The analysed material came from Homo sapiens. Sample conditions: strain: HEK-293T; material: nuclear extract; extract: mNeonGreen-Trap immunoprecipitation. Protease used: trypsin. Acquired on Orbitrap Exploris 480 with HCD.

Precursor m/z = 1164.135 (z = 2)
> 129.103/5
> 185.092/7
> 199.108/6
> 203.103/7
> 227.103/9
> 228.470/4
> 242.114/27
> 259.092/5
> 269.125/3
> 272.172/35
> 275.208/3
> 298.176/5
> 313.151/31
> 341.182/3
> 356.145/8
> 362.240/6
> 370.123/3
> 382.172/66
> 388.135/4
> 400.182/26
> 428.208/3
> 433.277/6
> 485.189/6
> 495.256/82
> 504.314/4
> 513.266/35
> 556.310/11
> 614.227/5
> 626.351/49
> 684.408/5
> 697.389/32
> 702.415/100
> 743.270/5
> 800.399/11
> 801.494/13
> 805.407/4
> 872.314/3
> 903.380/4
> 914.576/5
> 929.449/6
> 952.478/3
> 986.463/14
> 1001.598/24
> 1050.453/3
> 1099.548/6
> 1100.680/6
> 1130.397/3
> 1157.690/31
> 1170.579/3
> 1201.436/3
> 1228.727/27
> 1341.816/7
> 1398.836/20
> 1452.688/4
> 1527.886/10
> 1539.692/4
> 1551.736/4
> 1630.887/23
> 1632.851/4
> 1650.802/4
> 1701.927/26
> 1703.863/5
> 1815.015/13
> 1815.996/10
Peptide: (ac)-AQASLLACEGLAGVSLVPTAASKK
How sure: firm
Other candidates: none found
Explained intensity: 81%; Bond coverage: 19 of 23; Protein's organism: Homo sapiens; Precursor neutral mass: 2326.255 Da; Stretches of unproven order: A1-Q2, L16-V17, P18-T19
Matched peaks: y(7) at 702.415; b(5)-H2O at 495.256; b(4)-H2O at 382.172; b(6) at 626.351; b(5) at 513.266; b(7) at 697.389; b(3) at 313.151; y(12) at 1157.690; y(13) at 1228.727; b(2) at 242.114; b(4) at 400.182; y(18) at 1701.927; y(10) at 1001.598; y(17) at 1630.887; y(15) at 1398.836; b(10) at 986.463; y(19) at 1815.015; b(8) at 800.399; int(PTAASK) at 556.310; y(16) at 1527.886; y(14) at 1341.816; y(11) at 1100.680; b(11) at 1099.548; y(3) at 362.240; y(4) at 433.277; b(9) at 929.449; int(PT) at 199.108; int(VPT) at 298.176; y(7)-H2O at 684.408; y(9) at 914.576; y(1)-H2O at 129.103; y(5) at 504.314; int(PTAA) at 341.182; b(12) at 1170.579; y(2) at 275.208